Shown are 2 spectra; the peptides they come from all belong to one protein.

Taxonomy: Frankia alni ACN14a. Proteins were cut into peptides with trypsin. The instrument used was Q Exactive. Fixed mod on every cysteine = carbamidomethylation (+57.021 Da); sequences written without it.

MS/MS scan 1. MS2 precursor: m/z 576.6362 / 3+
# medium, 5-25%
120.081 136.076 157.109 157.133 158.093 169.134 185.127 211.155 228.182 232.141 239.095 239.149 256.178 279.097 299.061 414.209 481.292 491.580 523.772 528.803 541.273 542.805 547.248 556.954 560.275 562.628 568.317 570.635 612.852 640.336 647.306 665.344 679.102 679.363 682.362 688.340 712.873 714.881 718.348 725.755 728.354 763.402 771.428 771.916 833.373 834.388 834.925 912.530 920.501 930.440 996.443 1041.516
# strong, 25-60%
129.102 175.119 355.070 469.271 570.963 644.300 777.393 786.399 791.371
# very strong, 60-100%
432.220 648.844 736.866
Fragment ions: b2-NH3++ 120.081, y1-H2O 157.109, y1-NH3 158.093, y1 175.119, a2 228.182, b5-H2O++ 232.141, b2-NH3 239.149, b2 256.178, y3-H2O 414.209, y3 432.220, b9++ 469.271, b5 481.292, y13+++ 491.580, y8++ 523.772, b10++ 542.805, y4 547.248, b6 568.317, p-H2O+++ 570.635, p-NH3+++ 570.963, b12-NH3++ 640.336, y5 644.300, b12++ 648.844, b7 682.362, y12++ 688.340, b13++ 712.873, y13-NH3++ 728.354, y13++ 736.866, b14++ 777.393, y14++ 786.399, y6 791.371, b9-NH3 920.501, y7-NH3 930.440
Likeliest peptide: RVPGASNVRFPDQER (firm, 99%)
Looks chimeric with: GVYDASGGVDGR [z=2] - y6 560.275, y7 647.306, y8 718.348, y9 833.373, y10 996.443

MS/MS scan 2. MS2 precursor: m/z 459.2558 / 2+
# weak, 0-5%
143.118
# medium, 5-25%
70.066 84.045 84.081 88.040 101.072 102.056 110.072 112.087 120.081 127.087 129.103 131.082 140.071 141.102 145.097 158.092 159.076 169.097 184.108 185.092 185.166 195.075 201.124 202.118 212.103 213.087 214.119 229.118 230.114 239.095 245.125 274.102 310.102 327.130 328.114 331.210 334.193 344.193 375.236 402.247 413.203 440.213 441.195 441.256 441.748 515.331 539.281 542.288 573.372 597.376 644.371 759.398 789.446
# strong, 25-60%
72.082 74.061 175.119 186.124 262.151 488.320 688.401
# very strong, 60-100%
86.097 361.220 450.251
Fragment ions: imm V 72.082, imm T 74.061, imm Q-NH3 84.045, imm L/I 86.097, imm D 88.040, a1 101.072, imm R-NH3 112.087, y1-NH3 158.092, y1 175.119, DL-CO internal 201.124, a2 202.118, b2-H2O 212.103, b2-NH3 213.087, DL internal 229.118, b2 230.114, y2-NH3 245.125, y2 262.151, b3-H2O 327.130, b3-NH3 328.114, y3-NH3 344.193, y3 361.220, b4-H2O 440.213, b4-NH3 441.195, p-H2O++ 450.251, b5-H2O 539.281, y5 573.372, y6 688.401, y7 789.446
Likeliest peptide: QTDLVVSR (firm, 99%)
Looks chimeric with: TGDELAGVR [z=2] - b2 159.076, b3 274.102, y3 331.210, y4 402.247, y5 515.331, y6 644.371, y7 759.398

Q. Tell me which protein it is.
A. Uncharacterized protein (FRAAL6510, Q0RBQ1).

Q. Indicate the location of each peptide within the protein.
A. RVPGASNVRFPDQER (180-194), QTDLVVSR (335-342).

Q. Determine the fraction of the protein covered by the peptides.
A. Residues covered: 23; residues in the protein: 455; coverage: 5%.